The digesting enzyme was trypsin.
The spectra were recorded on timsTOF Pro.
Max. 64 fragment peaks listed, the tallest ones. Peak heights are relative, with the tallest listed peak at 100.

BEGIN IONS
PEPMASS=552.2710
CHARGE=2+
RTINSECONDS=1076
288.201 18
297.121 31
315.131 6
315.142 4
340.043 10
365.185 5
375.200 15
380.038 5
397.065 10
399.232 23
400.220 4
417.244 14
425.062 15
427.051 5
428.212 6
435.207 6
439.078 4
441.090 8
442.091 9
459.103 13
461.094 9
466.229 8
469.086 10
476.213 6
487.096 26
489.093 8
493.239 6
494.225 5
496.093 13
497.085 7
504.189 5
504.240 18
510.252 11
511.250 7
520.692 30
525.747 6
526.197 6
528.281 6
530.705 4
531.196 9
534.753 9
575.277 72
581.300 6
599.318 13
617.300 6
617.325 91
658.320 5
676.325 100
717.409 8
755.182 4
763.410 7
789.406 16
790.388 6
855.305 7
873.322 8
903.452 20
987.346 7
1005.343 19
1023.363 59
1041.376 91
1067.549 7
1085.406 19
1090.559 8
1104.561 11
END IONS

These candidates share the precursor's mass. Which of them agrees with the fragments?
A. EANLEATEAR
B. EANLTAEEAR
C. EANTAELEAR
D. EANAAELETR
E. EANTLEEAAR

B. Matches among the b and y ions: 6 for A, 8 for B, 5 for C, 3 for D and 4 for E.

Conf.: almost certain
Assignments:
- y6, 676.325
- y5, 575.277
- b3-H2O, 297.121
- y8, 903.452
- y4, 504.240
- y7, 789.406
- y3, 375.200
- b5-H2O, 511.250
- b3, 315.131
- b4, 428.212
- y6-H2O, 658.320
- a4, 400.220